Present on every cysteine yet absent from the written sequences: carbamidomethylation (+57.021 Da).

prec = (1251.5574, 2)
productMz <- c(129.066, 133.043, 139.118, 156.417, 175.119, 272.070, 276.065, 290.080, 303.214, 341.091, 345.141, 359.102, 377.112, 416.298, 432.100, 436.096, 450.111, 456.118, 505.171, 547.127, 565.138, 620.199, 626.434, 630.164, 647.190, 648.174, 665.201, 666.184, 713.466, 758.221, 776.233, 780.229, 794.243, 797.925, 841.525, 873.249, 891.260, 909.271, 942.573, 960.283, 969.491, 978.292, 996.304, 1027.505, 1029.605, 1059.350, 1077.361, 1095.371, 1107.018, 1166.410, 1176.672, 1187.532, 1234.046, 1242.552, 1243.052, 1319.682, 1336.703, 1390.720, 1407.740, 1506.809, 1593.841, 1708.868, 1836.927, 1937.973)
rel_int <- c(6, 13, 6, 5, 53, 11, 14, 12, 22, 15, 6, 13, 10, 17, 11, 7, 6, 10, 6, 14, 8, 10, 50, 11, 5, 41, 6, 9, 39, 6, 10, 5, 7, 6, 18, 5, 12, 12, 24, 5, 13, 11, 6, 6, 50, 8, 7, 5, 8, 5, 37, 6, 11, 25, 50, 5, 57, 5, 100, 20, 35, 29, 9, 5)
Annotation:
175.119 → y1 +R
303.214 → y2 +K
416.298 → y3 +L
626.434 → y5 +PL
713.466 → y6 +S
841.525 → y7 +Q
942.573 → y8 +T
1029.605 → y9 +S
1176.672 → y10 +F
1336.703 → y11 +C
1407.740 → y12 +A
1506.809 → y13 +V
1593.841 → y14 +S
1708.868 → y15 +D
1836.927 → y16 +Q
1937.973 → y17 +T
969.491 → y17++
1107.018 → y19++ +CD
290.080 → b2 +EC
450.111 → b3 +C
565.138 → b4 +D
666.184 → b5 +T
794.243 → b6 +Q
909.271 → b7 +D
996.304 → b8 +S
1095.371 → b9 +V
1166.410 → b10 +A
1319.682 → y11-NH3
1390.720 → y12-NH3
272.070 → b2-H2O
432.100 → b3-H2O
547.127 → b4-H2O
648.174 → b5-H2O
776.233 → b6-H2O
891.260 → b7-H2O
978.292 → b8-H2O
1077.361 → b9-H2O
1242.552 → prec-H2O++
1243.052 → prec-NH3++
276.065 → int. CD
345.141 → int. DTQ
359.102 → int. CDT-H2O
377.112 → int. CDT
436.096 → int. CCD
505.171 → int. CDTQ
133.043 → imm. C(cam)
Leading candidate: ECCDTQDSVACFSTQSPLLKR
Estimated confidence: 99%
PTMs: only the fixed ones | Calculated monoisotopic mass: 2501.0985 Da | Backbone bonds with an ion: 18 of 20 | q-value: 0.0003 | Protein: Vitamin D-binding protein (Gc, P21614) | Precursor neutral mass: 2501.100 Da | Order not fixed by the main ion series: E1-C2, P17-L18

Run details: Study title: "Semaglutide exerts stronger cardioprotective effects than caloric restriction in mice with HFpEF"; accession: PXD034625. Source organism: Mus musculus. The digest was prepared with trypsin. Acquired with HCD fragmentation.